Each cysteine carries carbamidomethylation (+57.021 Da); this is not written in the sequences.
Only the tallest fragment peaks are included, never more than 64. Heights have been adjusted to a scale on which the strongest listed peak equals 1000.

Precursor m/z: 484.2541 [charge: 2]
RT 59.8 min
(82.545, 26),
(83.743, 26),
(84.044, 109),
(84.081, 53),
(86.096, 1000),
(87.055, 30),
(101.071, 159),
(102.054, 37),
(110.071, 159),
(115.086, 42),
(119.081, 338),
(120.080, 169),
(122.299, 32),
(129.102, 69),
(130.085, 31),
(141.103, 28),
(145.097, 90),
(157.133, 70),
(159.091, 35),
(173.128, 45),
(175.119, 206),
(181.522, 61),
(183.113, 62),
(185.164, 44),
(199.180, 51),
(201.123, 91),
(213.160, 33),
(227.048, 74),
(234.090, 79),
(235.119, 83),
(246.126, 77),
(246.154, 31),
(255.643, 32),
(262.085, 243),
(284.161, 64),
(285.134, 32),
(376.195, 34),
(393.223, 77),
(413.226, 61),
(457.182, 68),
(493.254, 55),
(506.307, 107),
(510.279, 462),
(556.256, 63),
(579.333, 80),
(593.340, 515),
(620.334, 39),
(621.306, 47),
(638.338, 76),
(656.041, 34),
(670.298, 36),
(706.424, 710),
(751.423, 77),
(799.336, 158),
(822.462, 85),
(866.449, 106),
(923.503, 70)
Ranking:
1. TCLSLFAR 99%
PTMs: only the fixed ones | Formula: C42H70N12O12S | Precursor mass error: -2.1 ppm | Matched intensity: 51% | Protein's organism: Toxoplasma gondii | Neutral mass: 966.494 Da | Order not fixed by the main ion series: none
Ion assignments: L/I immonium (86.096); F immonium (120.080); internal LS-CO (173.128); y1 (175.119); internal LS-H2O (183.113); internal LS (201.123); a2 (234.090); y2 (246.154); b2 (262.085); y3-NH3 (376.195); y3 (393.223); y4 (506.307); y5 (593.340); y6 (706.424); y7 (866.449)

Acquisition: The origin of the sample is Toxoplasma gondii ME49. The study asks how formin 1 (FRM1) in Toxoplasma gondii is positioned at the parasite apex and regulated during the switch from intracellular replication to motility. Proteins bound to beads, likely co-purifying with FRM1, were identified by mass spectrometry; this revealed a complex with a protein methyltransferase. Experimental condition: strain: ME49; extract: in-gel tryptic digest. Protease for the digest: trypsin. MS/MS acquired on Orbitrap Eclipse.